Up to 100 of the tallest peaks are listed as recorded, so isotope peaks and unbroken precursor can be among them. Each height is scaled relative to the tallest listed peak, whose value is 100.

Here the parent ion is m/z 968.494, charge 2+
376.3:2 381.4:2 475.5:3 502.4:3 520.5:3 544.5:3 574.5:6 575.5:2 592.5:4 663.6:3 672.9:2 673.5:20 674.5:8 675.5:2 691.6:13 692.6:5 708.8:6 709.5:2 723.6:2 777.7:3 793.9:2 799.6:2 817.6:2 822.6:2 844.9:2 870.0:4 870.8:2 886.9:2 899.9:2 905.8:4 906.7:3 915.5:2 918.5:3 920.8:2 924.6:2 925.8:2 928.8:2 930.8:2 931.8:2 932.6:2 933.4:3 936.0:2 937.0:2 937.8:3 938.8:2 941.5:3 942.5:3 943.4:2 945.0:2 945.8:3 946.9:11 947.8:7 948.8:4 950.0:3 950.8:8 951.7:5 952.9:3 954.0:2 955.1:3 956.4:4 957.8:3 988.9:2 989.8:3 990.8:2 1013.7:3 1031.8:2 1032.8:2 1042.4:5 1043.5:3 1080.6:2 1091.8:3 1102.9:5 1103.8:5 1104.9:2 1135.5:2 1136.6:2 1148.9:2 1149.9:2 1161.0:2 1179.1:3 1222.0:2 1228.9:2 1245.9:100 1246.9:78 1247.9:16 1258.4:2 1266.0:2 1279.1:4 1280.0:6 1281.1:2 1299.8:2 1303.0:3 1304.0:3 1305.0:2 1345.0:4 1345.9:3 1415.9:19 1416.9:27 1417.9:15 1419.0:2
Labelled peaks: 777.7 [y7] | 905.8 [y8] | 1091.8 [y9] | 1245.9 [y11] | 1345.0 [y12] | 592.5 [b5] | 691.6 [b6] | 544.5 [y5-NH3] | 574.5 [b5-H2O] | 673.5 [b6-H2O] | 1013.7 [b9-H2O] | 663.6 [a6] | 575.5 [b5-H2O isotope] | 674.5 [b6-H2O isotope] | 692.6 [b6 isotope] | 906.7 [y8 isotope] | 1246.9 [y11 isotope] | 1345.9 [y12 isotope]
Possible peptides:
1) VVYETVPGWQTDISSVR, 0.99
Chemical formula: C87H134N22O28
Explained intensity: 46%
Backbone bonds with an ion: 5 of 16
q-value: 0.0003
Protein: Adenylosuccinate synthetase, chloroplastic (PURA, D8RGZ6)
Residues: 432-448

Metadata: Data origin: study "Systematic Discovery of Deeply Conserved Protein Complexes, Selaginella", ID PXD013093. The biological material was derived from Selaginella moellendorffii. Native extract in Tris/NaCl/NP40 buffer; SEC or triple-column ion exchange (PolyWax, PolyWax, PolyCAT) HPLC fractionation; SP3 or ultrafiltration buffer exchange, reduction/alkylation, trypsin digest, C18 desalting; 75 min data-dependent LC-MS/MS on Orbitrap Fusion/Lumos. Recorded for this sample: run type: fraction series; material: green tissue; extract: native protein extract, size exclusion chromatography; fraction: SEC fraction 20. Digestion protease: trypsin. Recorded on Orbitrap Fusion Lumos. The fragment scans are low resolution (about ±0.5 m/z).